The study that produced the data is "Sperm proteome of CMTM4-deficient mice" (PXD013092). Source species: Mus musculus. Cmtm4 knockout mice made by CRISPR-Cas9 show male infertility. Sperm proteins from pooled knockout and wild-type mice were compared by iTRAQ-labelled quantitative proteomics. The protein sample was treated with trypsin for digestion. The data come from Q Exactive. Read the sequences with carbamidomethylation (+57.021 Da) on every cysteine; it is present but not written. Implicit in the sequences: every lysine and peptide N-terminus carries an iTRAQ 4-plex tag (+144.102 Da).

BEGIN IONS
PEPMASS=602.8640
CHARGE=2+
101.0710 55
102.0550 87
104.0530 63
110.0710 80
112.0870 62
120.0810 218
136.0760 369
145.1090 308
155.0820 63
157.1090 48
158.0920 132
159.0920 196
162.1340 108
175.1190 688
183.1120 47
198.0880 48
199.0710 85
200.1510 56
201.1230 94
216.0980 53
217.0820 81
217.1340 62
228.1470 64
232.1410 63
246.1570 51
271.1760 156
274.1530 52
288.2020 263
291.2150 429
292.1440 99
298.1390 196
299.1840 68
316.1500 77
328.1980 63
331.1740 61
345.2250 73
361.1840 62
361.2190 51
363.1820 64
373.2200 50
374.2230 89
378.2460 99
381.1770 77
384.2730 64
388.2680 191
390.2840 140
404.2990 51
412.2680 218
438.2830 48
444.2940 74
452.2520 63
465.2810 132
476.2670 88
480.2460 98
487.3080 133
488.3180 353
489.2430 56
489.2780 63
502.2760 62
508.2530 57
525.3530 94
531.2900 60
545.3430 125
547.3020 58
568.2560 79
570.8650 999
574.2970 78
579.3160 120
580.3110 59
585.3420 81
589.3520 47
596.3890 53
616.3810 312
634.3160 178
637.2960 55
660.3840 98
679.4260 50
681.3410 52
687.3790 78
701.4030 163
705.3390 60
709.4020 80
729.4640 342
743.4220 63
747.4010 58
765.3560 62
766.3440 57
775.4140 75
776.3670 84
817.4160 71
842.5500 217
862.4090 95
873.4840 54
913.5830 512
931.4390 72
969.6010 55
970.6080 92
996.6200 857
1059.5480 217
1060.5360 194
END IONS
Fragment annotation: 175.1190 -> y1 +R | 232.1410 -> y2 +G | 345.2250 -> y3 +L | 444.2940 -> y4 +V | 545.3430 -> y5 +T | 616.3810 -> y6 +A | 729.4640 -> y7 +L | 842.5500 -> y8 +L | 913.5830 -> y9 +A | 292.1440 -> b1 +M(ox) | 363.1820 -> b2 +A | 476.2670 -> b3 +L | 589.3520 -> b4 +L | 660.3840 -> b5 +A | 157.1090 -> y1-H2O | 158.0920 -> y1-NH3 | 328.1980 -> y3-NH3 | 299.1840 -> b2-CH4SO | 412.2680 -> b3-CH4SO | 525.3530 -> b4-CH4SO | 596.3890 -> b5-CH4SO | 743.4220 -> b6-H2O | 570.8650 -> p-CH4SO++ | 104.0530 -> M immonium | 112.0870 -> R-NH3 immonium | 145.1090 -> whole tag
Call: M(ox)ALLATVLGR
Estimated confidence: secure
Mods: oxidation on M1
Precursor mass error: +0.3 ppm
Intensity explained: 38%
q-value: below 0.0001
Source protein: Multifunctional protein CAD (Cad, B2RQC6)
Species: Mus musculus
Precursor neutral mass: 1203.713 Da
Order not fixed by the main ion series: none